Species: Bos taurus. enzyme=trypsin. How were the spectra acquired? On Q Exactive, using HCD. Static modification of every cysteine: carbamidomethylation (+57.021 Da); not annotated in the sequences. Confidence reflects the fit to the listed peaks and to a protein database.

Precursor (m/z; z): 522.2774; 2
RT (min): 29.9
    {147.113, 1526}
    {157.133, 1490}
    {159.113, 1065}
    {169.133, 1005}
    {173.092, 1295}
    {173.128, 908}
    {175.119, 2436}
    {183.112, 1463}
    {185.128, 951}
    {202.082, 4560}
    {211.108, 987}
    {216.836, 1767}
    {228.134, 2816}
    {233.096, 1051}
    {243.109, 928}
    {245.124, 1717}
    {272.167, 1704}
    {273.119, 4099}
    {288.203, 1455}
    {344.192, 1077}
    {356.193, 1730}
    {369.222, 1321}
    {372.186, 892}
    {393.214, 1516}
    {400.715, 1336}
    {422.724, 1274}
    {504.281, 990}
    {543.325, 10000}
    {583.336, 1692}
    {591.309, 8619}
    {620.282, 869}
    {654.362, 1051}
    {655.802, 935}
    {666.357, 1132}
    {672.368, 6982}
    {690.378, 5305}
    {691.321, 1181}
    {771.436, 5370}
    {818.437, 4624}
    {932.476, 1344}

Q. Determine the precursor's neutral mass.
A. 1042.540 Da, from (m/z − 1.00728) × 2.

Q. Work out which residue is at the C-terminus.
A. Arginine, i.e. R.

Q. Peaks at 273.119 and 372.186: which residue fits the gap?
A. That is a gap of 99.067, so it matches valine (V) (residue mass 99.068).

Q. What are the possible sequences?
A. SGGAVEPLGTR, almost certain

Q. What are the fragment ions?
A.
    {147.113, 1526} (n/a)
    {157.133, 1490} (n/a)
    {159.113, 1065} (n/a)
    {169.133, 1005} (n/a)
    {173.092, 1295} (n/a)
    {173.128, 908} (n/a)
    {175.119, 2436} (y1)
    {183.112, 1463} (n/a)
    {185.128, 951} (n/a)
    {202.082, 4560} (b3)
    {211.108, 987} (n/a)
    {216.836, 1767} (n/a)
    {228.134, 2816} (int. GAV)
    {233.096, 1051} (n/a)
    {243.109, 928} (n/a)
    {245.124, 1717} (a4)
    {272.167, 1704} (y5++)
    {273.119, 4099} (b4)
    {288.203, 1455} (n/a)
    {344.192, 1077} (a5)
    {356.193, 1730} (n/a)
    {369.222, 1321} (n/a)
    {372.186, 892} (b5)
    {393.214, 1516} (n/a)
    {400.715, 1336} (n/a)
    {422.724, 1274} (n/a)
    {504.281, 990} (n/a)
    {543.325, 10000} (y5)
    {583.336, 1692} (n/a)
    {591.309, 8619} (n/a)
    {620.282, 869} (n/a)
    {654.362, 1051} (y6-H2O)
    {655.802, 935} (n/a)
    {666.357, 1132} (n/a)
    {672.368, 6982} (y6)
    {690.378, 5305} (n/a)
    {691.321, 1181} (n/a)
    {771.436, 5370} (y7)
    {818.437, 4624} (n/a)
    {932.476, 1344} (n/a)

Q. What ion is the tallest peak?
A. Ion y5 is the peak at m/z 543.325: the last 5 residues (PLGTR), charge 1+.

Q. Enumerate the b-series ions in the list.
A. b3, b4 and b5.

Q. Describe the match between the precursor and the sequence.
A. -0.5 ppm, based on a calculated m/z of 522.2776.

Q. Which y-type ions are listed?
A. y1, y5, y6 and y7.